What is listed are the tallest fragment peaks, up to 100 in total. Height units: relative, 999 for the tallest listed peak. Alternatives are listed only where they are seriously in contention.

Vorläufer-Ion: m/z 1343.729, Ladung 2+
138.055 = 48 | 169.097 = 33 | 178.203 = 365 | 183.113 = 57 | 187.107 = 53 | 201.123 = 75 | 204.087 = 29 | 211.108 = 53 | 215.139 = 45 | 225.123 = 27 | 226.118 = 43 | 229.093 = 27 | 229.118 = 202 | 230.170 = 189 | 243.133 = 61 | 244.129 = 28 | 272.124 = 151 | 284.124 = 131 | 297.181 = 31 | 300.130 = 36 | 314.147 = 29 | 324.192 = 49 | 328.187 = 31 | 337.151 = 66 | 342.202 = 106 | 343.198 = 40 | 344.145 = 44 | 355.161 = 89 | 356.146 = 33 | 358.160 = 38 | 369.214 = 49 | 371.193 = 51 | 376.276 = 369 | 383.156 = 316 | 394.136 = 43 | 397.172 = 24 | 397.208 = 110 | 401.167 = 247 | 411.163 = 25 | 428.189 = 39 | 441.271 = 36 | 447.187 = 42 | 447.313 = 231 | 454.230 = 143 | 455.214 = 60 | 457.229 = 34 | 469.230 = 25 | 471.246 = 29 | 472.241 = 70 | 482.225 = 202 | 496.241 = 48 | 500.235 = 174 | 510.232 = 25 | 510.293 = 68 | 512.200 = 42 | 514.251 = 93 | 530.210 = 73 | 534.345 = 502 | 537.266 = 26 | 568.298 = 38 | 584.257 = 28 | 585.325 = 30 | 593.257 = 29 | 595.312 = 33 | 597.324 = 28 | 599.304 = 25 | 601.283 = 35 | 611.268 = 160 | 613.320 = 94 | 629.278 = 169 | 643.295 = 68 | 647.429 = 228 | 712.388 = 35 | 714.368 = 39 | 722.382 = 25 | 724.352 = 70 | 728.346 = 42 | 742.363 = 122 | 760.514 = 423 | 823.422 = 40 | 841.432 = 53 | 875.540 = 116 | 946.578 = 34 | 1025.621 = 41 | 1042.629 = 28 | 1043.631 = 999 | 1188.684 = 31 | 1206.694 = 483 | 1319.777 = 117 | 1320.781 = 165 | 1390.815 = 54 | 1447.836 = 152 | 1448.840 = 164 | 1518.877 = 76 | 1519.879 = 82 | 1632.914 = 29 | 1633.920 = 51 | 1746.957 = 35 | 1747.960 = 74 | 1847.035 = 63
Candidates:
#1 EVGDVEIVVNNAGAIYPADLLSAK(+229.16) (99%)
Elemental formula: C117[13C]4H197N28[15N]O39 | Explained intensity: 77% | Cleavages seen: 21 of 23 | Protein's organism: Mus musculus | Precursor neutral mass: 2685.443 Da
What each peak is: int PA at 169.10, a2 at 201.12, b2-H2O at 211.11, int EI-CO at 215.14, int EI-H2O at 225.12, int NN at 229.09, b2 at 229.12, tag ion at 230.17, int EI at 243.13, int VGD at 272.12, int PAD at 284.12, int NNA at 300.13, int NAGA at 314.15, int VEI-H2O at 324.19, int VEI at 342.20, int DVE at 344.15, int VGDV at 371.19, y1 at 376.28, b4-H2O at 383.16, int PADL at 397.21, b4 at 401.17, int VEIV at 441.27, int YPAD at 447.19, y2 at 447.31, int DVEI at 457.23, a5 at 472.24, b5-H2O at 482.23, b5 at 500.24, int PADLL at 510.29, y3 at 534.35, int PADLLS at 597.32, a6 at 601.28, b6-H2O at 611.27, b6 at 629.28, y4 at 647.43, a7 at 714.37, b7-H2O at 724.35, b7 at 742.36, y5 at 760.51, b8-H2O at 823.42, b8 at 841.43, y6 at 875.54, y7 at 946.58, y8-H2O at 1025.62, y8 at 1043.63, y9-H2O at 1188.68, y9 at 1206.69, y10 at 1319.78, y10 isotope at 1320.78, y11 at 1390.82, y12 at 1447.84, y12 isotope at 1448.84, y13 at 1518.88, y13 isotope at 1519.88, y14 at 1632.91, y14 isotope at 1633.92, y15 at 1746.96

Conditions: The sample was prepared from Mus musculus. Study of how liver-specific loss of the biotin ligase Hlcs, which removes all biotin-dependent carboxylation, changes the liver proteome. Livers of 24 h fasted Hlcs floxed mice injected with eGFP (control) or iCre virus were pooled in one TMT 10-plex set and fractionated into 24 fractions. Sample details: run type: fraction series; material: liver; genotype: Hlcs floxed; time: 24 h fasted; tmt mix: eGFP-injected control and iCre-injected Hlcs liver knockout; fraction: 1. Cleavage enzyme: trypsin. Fragment spectra were generated by HCD and measured on Orbitrap Fusion Lumos.